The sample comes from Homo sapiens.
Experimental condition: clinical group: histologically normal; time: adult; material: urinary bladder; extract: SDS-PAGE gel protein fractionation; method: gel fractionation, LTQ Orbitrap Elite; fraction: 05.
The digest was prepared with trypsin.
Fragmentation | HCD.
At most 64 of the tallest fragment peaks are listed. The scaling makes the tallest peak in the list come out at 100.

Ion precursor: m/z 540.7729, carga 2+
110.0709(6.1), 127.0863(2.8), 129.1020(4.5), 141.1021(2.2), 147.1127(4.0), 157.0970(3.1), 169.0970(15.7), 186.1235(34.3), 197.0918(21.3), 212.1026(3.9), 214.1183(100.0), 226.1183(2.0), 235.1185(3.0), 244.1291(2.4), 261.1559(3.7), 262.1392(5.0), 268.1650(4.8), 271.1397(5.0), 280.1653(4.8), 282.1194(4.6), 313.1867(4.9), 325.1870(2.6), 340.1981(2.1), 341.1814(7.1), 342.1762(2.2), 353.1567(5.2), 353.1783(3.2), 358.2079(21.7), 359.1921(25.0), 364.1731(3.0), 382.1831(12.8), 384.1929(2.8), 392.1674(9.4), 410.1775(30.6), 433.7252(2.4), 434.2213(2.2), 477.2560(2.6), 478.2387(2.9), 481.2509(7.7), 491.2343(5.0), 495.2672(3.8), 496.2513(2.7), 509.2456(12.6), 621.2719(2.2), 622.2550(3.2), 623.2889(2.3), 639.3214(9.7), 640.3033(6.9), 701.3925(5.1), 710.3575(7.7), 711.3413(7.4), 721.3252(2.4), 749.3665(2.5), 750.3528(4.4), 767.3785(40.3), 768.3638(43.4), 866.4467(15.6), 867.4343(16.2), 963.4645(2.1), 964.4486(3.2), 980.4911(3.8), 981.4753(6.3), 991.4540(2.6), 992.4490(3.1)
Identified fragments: 147.1127 is y1 +K | 262.1392 is y2 +N(deam) | 359.1921 is y3 +P | 496.2513 is y4 +H | 640.3033 is y6 +GS | 711.3413 is y7 +A | 768.3638 is y8 +G | 867.4343 is y9 +V | 434.2213 is y9²⁺ | 981.4753 is y10 +N | 214.1183 is b2 +VN | 313.1867 is b3 +V | 129.1020 is y1-H2O | 244.1291 is y2-H2O | 341.1814 is y3-H2O | 478.2387 is y4-H2O | 750.3528 is y8-H2O | 963.4645 is y10-H2O | 964.4486 is y10-NH3 | 197.0918 is b2-NH3 | 353.1783 is b4-NH3 | 186.1235 is a2 | 157.0970 is VG internal | 235.1185 is HP internal | 271.1397 is NVG internal | 282.1194 is GSH internal | 342.1762 is NVGA internal | 353.1567 is AGSH internal | 110.0709 is immonium H
First choice: VNVGAGSHPN(deam)K
How sure: 80%
Alternatives: VNVGAGSHPNK isolated at M+1 (15%)
Protein's organism: Homo sapiens